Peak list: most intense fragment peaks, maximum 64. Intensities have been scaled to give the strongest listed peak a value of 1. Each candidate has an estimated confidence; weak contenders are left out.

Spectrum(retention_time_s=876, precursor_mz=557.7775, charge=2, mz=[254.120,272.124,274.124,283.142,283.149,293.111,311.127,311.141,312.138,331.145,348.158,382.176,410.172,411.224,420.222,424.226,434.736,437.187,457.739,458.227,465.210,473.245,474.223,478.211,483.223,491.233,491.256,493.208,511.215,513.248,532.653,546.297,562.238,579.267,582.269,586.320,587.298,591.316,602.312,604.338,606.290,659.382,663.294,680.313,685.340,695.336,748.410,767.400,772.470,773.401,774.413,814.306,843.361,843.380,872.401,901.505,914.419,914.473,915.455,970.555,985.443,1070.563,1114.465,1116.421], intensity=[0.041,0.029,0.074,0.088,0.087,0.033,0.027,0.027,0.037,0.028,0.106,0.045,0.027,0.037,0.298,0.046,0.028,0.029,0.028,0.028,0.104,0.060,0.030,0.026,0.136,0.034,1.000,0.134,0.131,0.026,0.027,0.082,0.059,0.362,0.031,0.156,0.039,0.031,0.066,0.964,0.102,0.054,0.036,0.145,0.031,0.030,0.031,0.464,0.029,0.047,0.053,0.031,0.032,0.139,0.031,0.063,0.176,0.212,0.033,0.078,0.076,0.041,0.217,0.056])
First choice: EAFYIASTGR
Match confidence: confident
Error: -4.5 ppm
Matched intensity: 59%
Taxon: Akkermansia muciniphila
Peak labels: 420.222 is y_4; 491.256 is y_5; 604.338 is y_6; 767.400 is y_7; 914.473 is y_8; 457.739 is y_8²⁺; 348.158 is b_3; 511.215 is b_4; 695.336 is b_6; 473.245 is y_5-H2O; 474.223 is y_5-NH3; 586.320 is y_6-H2O; 493.208 is b_4-H2O; 606.290 is b_5-H2O; 483.223 is a_4; 283.142 is int(FY-CO); 311.141 is int(FY); 382.176 is int(AFY)

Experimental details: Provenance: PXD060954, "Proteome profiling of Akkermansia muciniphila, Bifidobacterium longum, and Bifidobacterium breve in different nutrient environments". Sample species: Akkermansia muciniphila ATCC BAA-835. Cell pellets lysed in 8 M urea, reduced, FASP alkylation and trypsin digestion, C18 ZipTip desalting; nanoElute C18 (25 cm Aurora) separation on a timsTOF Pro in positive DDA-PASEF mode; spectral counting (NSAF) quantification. The sample: strain: ATCC BAA-835; treatment: monoculture; medium: BHI base medium; material: cell pellet; time: 24 h. The sample was digested using trypsin. Instrument of acquisition: timsTOF Pro.